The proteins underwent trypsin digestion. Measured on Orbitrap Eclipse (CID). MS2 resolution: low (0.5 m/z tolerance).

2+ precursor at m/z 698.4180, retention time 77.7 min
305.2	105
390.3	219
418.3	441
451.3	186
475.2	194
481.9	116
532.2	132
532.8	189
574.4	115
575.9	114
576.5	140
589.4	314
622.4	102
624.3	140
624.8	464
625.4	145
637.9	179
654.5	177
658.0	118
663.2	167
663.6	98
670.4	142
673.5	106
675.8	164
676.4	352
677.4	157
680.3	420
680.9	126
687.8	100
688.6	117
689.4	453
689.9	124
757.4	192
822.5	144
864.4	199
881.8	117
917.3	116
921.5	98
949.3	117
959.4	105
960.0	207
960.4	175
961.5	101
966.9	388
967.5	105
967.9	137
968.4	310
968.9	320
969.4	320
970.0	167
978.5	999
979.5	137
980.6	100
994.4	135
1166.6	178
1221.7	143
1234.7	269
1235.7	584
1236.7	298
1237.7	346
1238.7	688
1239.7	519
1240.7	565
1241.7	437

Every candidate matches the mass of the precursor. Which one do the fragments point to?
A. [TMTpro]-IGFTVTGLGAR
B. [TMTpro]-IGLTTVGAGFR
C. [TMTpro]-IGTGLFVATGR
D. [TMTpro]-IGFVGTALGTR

[TMTpro]-IGFTVTGLGAR, labeled A.

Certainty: secure
Fragment assignments:
| m/z | ion |
|---|---|
| 574.4 | y(6) |
| 673.5 | y(7) |
| 921.5 | y(9) |
| 978.5 | y(10) |
| 418.3 | b(1) |
| 475.2 | b(2) |
| 622.4 | b(3) |
| 822.5 | b(5) |
| 1221.7 | b(10) |
| 757.4 | y(8)-NH3 |
| 390.3 | a(1) |
| 689.4 | precursor-H2O 2+ |
| 979.5 | y(10) isotope |